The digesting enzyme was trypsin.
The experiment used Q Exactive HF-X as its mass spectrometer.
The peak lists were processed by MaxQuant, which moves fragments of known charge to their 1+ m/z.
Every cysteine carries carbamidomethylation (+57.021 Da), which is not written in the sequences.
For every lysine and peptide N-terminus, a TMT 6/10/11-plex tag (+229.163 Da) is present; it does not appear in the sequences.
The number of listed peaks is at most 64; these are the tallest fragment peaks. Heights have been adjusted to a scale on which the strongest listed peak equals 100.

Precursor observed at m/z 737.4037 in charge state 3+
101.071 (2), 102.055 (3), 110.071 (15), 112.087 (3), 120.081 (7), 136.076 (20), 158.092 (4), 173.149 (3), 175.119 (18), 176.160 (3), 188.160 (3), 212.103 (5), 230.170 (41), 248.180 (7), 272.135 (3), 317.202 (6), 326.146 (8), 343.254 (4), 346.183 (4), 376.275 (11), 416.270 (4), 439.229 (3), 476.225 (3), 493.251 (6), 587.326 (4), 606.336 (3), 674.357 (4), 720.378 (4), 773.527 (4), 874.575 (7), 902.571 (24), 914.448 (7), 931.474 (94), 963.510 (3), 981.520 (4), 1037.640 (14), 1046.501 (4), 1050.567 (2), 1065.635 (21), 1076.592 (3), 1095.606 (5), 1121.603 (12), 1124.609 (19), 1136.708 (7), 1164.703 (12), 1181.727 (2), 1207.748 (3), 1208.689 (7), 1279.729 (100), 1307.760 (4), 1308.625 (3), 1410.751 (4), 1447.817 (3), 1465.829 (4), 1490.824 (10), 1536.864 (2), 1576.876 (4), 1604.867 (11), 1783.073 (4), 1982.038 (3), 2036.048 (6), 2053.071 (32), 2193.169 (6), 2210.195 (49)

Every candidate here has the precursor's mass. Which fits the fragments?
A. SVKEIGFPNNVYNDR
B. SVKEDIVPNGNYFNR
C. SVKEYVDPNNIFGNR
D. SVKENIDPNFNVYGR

C (SVKEYVDPNNIFGNR). A count of matched b and y ions gives 7 for A, 7 for B, 17 for C and 7 for D.

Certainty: near certain
Ions assigned: 175.119: y(1), 346.183: y(3), 493.251: y(4), 606.336: y(5), 720.378: y(6), 931.474: y(8), 1046.501: y(9), 1308.625: y(11), 317.202: b(1), 416.270: b(2), 773.527: b(3), 902.571: b(4), 1065.635: b(5), 1164.703: b(6), 1279.729: b(7), 1490.824: b(9), 1604.867: b(10), 158.092: y(1)-NH3, 272.135: y(2)-NH3, 476.225: y(4)-NH3, 914.448: y(8)-NH3, 874.575: a(4), 1037.640: a(5), 1136.708: a(6), 1576.876: a(10), 2210.195: p, 212.103: int. PN, 326.146: int. PNN, 439.229: int. PNNI, 102.055: imm(E), 112.087: imm(R-NH3), 120.081: imm(F), 136.076: imm(Y), 230.170: whole tag